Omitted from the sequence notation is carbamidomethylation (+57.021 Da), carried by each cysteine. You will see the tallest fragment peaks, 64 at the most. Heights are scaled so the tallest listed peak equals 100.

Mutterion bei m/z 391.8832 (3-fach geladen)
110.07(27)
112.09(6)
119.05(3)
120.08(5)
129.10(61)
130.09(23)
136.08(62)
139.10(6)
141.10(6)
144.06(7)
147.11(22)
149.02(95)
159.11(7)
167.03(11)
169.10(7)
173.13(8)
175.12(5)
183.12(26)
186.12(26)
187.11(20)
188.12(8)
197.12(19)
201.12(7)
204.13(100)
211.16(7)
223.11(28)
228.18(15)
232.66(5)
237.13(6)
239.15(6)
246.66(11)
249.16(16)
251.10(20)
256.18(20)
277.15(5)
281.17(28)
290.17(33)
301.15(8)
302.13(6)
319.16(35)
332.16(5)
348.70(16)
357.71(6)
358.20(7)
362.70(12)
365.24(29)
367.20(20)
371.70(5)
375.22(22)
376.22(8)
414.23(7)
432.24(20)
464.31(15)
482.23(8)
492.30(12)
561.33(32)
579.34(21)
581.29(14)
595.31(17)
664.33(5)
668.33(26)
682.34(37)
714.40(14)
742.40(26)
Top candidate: RVHVSYLDGK
Certainty: near certain, 99%
Other candidates: none in contention
Chemical formula: C52H84N16O15; Monoisotopic mass: 1172.6302 Da; Precursor mass error: -2.1 ppm; Backbone bonds with an ion: 8 of 9; Source protein: TAF6-like RNA polymerase II p300/CBP-associated factor-associated factor 65 kDa subunit 6L (TAF6L, Q9Y6J9); Protein positions: 128-137; Species: Homo sapiens; Stretches of unproven order: R1-V2
Peaks accounted for: 147.11 y1, 204.13 y2, 319.16 y3, 432.24 y4, 595.31 y5, 682.34 y6, 256.18 b2, 197.12 b3++, 492.30 b4, 246.66 b4++, 579.34 b5, 290.17 b5++, 742.40 b6, 371.70 b6++, 129.10 y1-H2O, 130.09 y1-NH3, 186.12 y2-H2O, 187.11 y2-NH3, 301.15 y3-H2O, 302.13 y3-NH3, 414.23 y4-H2O, 664.33 y6-H2O, 239.15 b2-NH3, 120.08 b2-NH3++, 375.22 b3-H2O, 188.12 b3-H2O++, 561.33 b5-H2O, 281.17 b5-H2O++, 362.70 b6-H2O++, 228.18 a2, 365.24 a3, 464.31 a4, 714.40 a6, 223.11 internal SY-CO, 237.13 internal VH, 249.16 internal YL-CO, 251.10 internal SY, 277.15 internal YL, 110.07 Imm-H, 112.09 Imm-R-NH3, 136.08 Imm-Y

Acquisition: Sample from Homo sapiens. The peptide ions were fragmented by HCD.